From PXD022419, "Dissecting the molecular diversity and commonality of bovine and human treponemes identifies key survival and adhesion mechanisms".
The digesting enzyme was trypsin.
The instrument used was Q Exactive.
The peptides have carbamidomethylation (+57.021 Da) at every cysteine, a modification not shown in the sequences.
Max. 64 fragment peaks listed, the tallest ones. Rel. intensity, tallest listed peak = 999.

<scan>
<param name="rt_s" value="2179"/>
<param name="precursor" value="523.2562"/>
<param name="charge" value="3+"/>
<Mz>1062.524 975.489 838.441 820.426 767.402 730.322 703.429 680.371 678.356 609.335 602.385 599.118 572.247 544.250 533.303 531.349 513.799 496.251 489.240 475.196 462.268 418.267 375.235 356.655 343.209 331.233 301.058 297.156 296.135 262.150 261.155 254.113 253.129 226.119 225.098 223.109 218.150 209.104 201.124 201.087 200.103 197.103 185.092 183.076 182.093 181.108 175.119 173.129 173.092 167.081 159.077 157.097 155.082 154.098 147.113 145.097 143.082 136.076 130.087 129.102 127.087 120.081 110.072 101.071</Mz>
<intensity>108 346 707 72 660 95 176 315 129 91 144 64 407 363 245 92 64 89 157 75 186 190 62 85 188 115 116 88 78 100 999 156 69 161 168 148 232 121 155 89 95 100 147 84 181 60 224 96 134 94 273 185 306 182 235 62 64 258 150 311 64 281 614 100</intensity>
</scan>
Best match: SAPSYSHASFASISR [99%]
Matched intensity: 43%; From protein: 5'-nucleotidase SurE (surE, A0A0B7GWE1); Residues: 165-179; Residues the ladder does not order: S1-A2, P3-Y5
Identified fragments: 838.441 y8, 767.402 y7, 110.072 imm H, 572.247 PSYSH internal, 975.489 y9, 680.371 y6, 120.081 imm F, 159.077 b2, 136.076 imm Y, 533.303 y5, 175.119 y1, 462.268 y4, 1062.524 y10, 262.150 y2, 730.322 b7, 356.655 b7-H2O++, 296.135 SHA internal, 475.196 SYSH internal, 820.426 y8-H2O, 375.235 y3
Apparently also in the isolation window: QAAATALSLAK (2+), giving 147.113 y1, 200.103 b2, 218.150 y2, 331.233 y3, 418.267 y4, 531.349 y5, 602.385 y6